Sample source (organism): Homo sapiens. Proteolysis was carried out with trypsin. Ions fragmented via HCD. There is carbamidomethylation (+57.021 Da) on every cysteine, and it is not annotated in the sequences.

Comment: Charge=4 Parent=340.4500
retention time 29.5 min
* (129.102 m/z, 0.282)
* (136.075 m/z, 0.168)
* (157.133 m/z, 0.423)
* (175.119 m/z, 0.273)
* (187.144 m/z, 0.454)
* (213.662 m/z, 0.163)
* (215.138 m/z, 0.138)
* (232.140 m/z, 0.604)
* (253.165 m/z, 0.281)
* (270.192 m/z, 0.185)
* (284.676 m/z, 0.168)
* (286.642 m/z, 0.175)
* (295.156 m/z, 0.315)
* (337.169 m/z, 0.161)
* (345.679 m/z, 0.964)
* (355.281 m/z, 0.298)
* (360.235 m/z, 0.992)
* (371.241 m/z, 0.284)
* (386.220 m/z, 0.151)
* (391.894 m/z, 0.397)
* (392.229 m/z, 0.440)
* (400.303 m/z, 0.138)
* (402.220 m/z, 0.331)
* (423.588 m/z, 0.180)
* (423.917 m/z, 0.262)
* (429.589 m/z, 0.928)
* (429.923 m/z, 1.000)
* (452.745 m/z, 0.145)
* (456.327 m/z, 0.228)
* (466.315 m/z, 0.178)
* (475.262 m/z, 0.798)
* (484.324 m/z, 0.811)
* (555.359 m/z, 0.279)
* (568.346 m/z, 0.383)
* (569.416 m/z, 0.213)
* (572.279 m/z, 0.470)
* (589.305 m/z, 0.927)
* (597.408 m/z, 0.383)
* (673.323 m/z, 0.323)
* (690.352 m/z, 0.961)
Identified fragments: 175.119: y_1; 232.140: y_2; 360.235: y_3; 475.262: y_4; 589.305: y_5; 295.156: y_5 2+; 690.352: y_6; 345.679: y_6 2+; 402.220: y_7 2+; 452.745: y_8 2+; 572.279: y_5-NH3; 286.642: y_5-NH3 2+; 673.323: y_6-NH3; 337.169: y_6-NH3 2+; 187.144: int. IT-CO; 215.138: int. IT
Suggested sequence: VNKITITNDKGR (very high)
Modified residues: none | Monoisotopic mass: 1357.7678 Da | Matched intensity: 49% | Bond coverage: 8 of 11 | From protein: Heat shock 70 kDa protein 1-like (HSPA1L, P34931) | Measured neutral mass: 1357.771 Da